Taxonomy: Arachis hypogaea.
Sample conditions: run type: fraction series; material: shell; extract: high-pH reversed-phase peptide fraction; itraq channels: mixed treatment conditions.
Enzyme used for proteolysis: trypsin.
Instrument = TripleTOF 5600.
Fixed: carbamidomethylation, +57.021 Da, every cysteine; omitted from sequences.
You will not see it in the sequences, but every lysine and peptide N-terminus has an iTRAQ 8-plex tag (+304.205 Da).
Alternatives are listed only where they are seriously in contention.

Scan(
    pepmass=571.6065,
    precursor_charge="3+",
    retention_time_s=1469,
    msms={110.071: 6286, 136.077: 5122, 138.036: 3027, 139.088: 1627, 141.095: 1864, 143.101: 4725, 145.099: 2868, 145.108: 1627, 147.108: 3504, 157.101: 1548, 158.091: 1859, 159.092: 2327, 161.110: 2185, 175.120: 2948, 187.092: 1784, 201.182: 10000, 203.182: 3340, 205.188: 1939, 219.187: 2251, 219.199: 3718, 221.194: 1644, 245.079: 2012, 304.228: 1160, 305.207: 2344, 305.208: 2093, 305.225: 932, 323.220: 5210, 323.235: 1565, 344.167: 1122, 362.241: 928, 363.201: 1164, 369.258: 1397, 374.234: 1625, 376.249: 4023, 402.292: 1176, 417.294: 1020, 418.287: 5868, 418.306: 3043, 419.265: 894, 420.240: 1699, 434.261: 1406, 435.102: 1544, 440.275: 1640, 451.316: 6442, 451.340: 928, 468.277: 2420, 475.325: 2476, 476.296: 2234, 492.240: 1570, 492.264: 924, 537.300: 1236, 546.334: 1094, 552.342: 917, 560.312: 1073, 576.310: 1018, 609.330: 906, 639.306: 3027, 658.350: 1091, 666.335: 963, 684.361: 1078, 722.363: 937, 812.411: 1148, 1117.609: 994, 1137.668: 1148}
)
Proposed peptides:
- YSEAGDFFETSR (confidence 99%)
Mods: only the fixed ones; Formula: C69[13C]7H109N18[15N]O26; Error: -1.1 ppm; Bonds covered: 7 of 11; Stretches of unproven order: S2-E3, A4-G5, D6-F7, T10-S11
Interpreted peaks: 136.08 -> Y immonium, 158.09 -> y1-NH3, 175.12 -> y1, 363.20 -> y3, 440.28 -> a1, 468.28 -> b1, 492.24 -> y4, 537.30 -> b2-H2O, 639.31 -> y5, 666.34 -> b3-H2O, 684.36 -> b3, 812.41 -> b5